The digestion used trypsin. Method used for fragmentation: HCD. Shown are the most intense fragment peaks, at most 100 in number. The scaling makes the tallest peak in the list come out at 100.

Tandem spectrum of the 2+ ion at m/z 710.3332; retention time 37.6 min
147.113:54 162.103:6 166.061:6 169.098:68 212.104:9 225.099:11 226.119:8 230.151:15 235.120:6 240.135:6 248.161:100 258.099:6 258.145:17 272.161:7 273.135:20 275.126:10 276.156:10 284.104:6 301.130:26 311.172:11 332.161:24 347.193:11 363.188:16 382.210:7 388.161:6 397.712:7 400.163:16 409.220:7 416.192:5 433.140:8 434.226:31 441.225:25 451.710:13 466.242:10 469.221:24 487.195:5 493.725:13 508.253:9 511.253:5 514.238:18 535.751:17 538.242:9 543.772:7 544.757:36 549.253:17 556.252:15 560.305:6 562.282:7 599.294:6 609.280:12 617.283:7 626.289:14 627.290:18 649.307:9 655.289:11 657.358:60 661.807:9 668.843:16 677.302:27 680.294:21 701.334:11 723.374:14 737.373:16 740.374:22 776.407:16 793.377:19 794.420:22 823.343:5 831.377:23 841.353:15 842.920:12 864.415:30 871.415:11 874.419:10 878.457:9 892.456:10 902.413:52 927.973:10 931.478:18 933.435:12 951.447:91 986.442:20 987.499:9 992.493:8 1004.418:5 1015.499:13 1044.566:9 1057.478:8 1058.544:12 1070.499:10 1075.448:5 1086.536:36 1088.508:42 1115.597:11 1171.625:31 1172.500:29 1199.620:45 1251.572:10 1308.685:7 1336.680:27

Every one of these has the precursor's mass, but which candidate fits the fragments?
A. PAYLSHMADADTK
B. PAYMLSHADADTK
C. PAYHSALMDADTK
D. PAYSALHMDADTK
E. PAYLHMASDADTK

Choose C, PAYHSALMDADTK.

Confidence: very high
Peak identities:
ion	m/z
y1	147.11
y2	248.16
y3	363.19
y4	434.23
y5	549.25
y6	680.29
y7	793.38
y8	864.42
y9	951.45
y10	1088.51
y10^2+	544.76
y11	1251.57
y11^2+	626.29
y12^2+	661.81
b2	169.10
b3	332.16
b4	469.22
b5	556.25
b6	627.29
b7	740.37
b8	871.42
b9	986.44
b9^2+	493.73
b10	1057.48
b11	1172.50
y2-18	230.15
y9-18	933.44
y10-18	1070.50
y10-18^2+	535.75
y11-18^2+	617.28
b5-18	538.24
b6-18	609.28
a4	441.23
a6	599.29
parent-18^2+	701.33
int. HS	225.10
int. SAL	272.16
int. YH-28	273.14
int. YH	301.13
int. YHS	388.16
int. HSAL	409.22
int. MDAD	433.14
Probable co-eluting peptide: RDQNYPGAIAIHHPNVAEK (3+), giving y2 276.16, y3 347.19, b4 514.24, y5 560.31, y6 657.36, b5 677.30, y7 794.42, b7 831.38, b8 902.41, y8 931.48, b9 1015.50, y9 1044.57, b10 1086.54, y10 1115.60, b11 1199.62, b12 1336.68